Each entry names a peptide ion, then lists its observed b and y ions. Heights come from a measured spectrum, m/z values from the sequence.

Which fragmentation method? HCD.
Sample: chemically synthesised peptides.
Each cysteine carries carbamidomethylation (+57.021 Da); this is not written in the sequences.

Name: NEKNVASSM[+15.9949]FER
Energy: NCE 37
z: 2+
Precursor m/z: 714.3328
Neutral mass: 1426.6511
|Ion m/z|I|label|
|---|---|---|
|175.12|80.0|y1|
|244.09|50.0|b2|
|304.16|15.0|y2|
|372.19|30.0|b3|
|451.23|12.5|y3|
|486.23|60.0|b4|
|585.30|17.5|b5|
|592.79|20.0|y10^2|
|598.27|5.0|y4|
|685.30|17.5|y5|
|772.33|45.0|y6|
|843.37|100.0|y7|
|942.43|52.5|y8|
|1056.48|57.5|y9|
|1184.57|10.0|y10|

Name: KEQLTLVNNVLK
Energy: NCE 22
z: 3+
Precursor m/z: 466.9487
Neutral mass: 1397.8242
|Ion m/z|I|label|
|---|---|---|
|147.11|11.0|y1|
|250.15|1.0|b4^2|
|258.14|2.0|b2|
|260.20|8.0|y2|
|294.18|4.0|y5^2|
|300.67|30.0|b5^2|
|343.71|27.0|y6^2|
|357.21|4.0|b6^2|
|359.27|3.0|y3|
|386.20|9.0|b3|
|400.26|15.0|y7^2|
|406.75|4.0|b7^2|
|450.78|4.0|y8^2|
|473.31|11.0|y4|
|499.29|28.0|b4|
|520.79|6.0|b9^2|
|570.32|10.0|b10^2|
|587.35|100.0|y5|
|600.34|44.0|b5|
|686.42|75.0|y6|
|713.42|59.0|b6|
|799.50|32.0|y7|
|812.49|4.0|b7|
|900.55|3.0|y8|
|1040.57|1.0|b9|

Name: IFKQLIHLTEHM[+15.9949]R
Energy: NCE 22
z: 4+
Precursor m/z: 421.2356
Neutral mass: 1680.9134
|Ion m/z|I|label|
|---|---|---|
|261.16|10.0|b2|
|313.82|5.0|y7^3|
|401.70|10.0|y6^2|
|470.23|25.0|y7^2|
|474.59|70.0|y11^3|
|523.62|100.0|y12^3|
|583.31|5.0|y9^2|
|630.40|5.0|b5|
|647.34|20.0|y10^2|
|689.30|5.0|y5|